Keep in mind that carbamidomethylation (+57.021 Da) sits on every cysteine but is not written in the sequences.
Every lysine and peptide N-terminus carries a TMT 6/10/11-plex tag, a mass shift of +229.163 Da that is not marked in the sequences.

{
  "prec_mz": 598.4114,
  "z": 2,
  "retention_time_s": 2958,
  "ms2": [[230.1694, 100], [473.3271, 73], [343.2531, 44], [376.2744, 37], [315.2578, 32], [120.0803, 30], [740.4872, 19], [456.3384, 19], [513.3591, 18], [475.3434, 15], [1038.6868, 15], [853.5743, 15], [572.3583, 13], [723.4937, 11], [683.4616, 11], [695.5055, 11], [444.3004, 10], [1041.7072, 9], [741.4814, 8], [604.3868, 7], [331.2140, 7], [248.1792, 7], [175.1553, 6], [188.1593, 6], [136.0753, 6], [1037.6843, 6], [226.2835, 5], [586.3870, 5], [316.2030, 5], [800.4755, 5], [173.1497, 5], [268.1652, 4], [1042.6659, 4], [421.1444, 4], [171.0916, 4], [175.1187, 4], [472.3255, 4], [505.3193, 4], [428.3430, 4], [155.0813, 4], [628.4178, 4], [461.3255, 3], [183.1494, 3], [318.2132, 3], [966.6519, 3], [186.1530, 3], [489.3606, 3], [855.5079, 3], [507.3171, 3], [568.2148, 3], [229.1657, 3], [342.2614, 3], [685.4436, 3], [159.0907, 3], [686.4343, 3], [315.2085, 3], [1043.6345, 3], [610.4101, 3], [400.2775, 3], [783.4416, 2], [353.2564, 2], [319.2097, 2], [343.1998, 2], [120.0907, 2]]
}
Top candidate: ILGPLPK
Match confidence: 99%
Mods: only the fixed ones
Molecular formula: C52[13C]8H104N10[15N]2O12
Calculated mass: 1194.8106 Da
Mass error: -1.9 ppm
Explained intensity: 59%
Cleavages seen: 6 of 6
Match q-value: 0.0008
Source protein: Dual specificity protein kinase CLK1 (CLK1, P49759)
Protein positions: 394-400
Protein's organism: Homo sapiens
Observed mass: 1194.808 Da
Annotation:
155.0813 GP internal
230.1694 cleaved tag
268.1652 LGP internal
315.2578 a1
343.2531 b1
376.2744 y1
428.3430 a2
456.3384 b2
473.3271 y2
513.3591 b3
610.4101 b4
683.4616 y4
723.4937 b5
740.4872 y5
853.5743 y6

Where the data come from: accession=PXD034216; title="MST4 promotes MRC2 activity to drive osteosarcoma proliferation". Taxonomy: Homo sapiens. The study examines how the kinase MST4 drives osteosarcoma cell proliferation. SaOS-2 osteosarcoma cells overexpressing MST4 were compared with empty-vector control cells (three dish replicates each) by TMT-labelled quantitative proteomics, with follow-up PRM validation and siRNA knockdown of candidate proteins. The sample: strain: SaOS-2; material: osteosarcoma cells; tmt mix: MST4 overexpression and empty vector control, three replicates each. The protease here was trypsin. The spectra come from Orbitrap Fusion, and fragmentation was by HCD.